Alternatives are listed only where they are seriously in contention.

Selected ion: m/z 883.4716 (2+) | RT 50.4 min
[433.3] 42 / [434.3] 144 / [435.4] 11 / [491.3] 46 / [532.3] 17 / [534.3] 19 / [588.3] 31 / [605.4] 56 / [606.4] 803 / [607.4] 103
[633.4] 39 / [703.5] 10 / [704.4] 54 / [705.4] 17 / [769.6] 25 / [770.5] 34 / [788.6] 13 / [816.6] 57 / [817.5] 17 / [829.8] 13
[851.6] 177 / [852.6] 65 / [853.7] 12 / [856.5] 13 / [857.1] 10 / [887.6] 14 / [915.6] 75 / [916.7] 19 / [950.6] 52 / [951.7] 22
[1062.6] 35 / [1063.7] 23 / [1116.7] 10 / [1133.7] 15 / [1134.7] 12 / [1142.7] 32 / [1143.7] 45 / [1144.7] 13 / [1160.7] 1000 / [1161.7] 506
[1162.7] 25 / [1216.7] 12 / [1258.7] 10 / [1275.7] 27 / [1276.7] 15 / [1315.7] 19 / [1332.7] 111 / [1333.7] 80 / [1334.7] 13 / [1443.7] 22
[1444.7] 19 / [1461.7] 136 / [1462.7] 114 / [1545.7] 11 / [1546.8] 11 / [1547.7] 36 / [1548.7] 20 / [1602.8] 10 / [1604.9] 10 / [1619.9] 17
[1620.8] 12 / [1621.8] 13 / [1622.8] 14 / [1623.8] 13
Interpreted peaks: y4 = 433.3; b1 = 434.3; b1 iso1 = 435.4; b2 = 491.3; b3-H2O = 588.3; b3 = 606.4; b3 iso1 = 607.4; y6 = 633.4; y7 = 704.4; y7 iso1 = 705.4; b5 = 816.6; b5 iso1 = 817.5; y8 = 851.6; y8 iso1 = 852.6; b6 = 915.6; b6 iso1 = 916.7; y9 = 950.6; y9 iso1 = 951.7; b7 = 1062.6; b8 = 1133.7; b8 iso1 = 1134.7; y11-H2O = 1142.7; y11-NH3 = 1143.7; y11-NH3 iso1 = 1144.7; y11 = 1160.7; y11 iso1 = 1161.7; y12 = 1275.7; y12 iso1 = 1276.7; y13 = 1332.7
ID: [iTRAQ8plex]-EGDPLVFATVGSNR
ID confidence: near certain
Bond coverage: 8 of 13 | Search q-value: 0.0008 | Source protein: Polycomb protein EED (Eed, A0A8J8YPE2) | Residues the ladder does not order: P4-L5, T9-V10, G11-R14

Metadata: Sample organism: Rattus rattus. Conditions of this sample: material: INS-1E insulinoma cells; strain: INS-1E. Proteins were subjected to digestion with trypsin. Acquisition details: instrument LTQ Orbitrap Velos, fragmentation CID. The fragment scans are low resolution (about ±0.5 m/z).